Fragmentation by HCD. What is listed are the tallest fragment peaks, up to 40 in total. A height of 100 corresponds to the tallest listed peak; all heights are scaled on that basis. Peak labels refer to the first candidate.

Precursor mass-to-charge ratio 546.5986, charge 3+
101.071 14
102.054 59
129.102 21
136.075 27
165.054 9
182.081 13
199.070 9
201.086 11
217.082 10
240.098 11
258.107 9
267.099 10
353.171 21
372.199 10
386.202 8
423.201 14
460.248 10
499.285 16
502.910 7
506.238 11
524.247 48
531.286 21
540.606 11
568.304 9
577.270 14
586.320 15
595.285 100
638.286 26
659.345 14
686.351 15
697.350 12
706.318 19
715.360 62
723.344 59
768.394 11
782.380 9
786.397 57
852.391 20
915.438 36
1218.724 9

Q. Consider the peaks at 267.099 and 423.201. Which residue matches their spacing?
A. Taking the difference yields 156.102, in agreement with arginine (R), residue mass 156.101.

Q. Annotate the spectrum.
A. y2 267.10; y3 423.20; y4 524.25; y5 595.29; y6 723.34; y7 852.39; b3 386.20; b4 499.29; b5 586.32; b6 715.36; b7 786.40; b8 915.44; b12++ 686.35; y4-CH4SO 460.25; y4-H2O 506.24; y5-CH4SO 531.29; y5-H2O 577.27; y6-CH4SO 659.35; y6-NH3 706.32; y6-H2O++ 353.17; b5-H2O 568.30; b6-H2O 697.35; int. SE-H2O 199.07; int. EA 201.09; int. SE 217.08; int. QE-H2O 240.10; int. QE 258.11; imm. Q 101.07; imm. E 102.05

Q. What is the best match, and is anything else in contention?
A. KQELSEAEQATRTM[+15.9949]
How sure: near certain, 99%

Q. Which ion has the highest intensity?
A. m/z 595.285 is y5: the last 5 residues (ATRTM), charge 1+.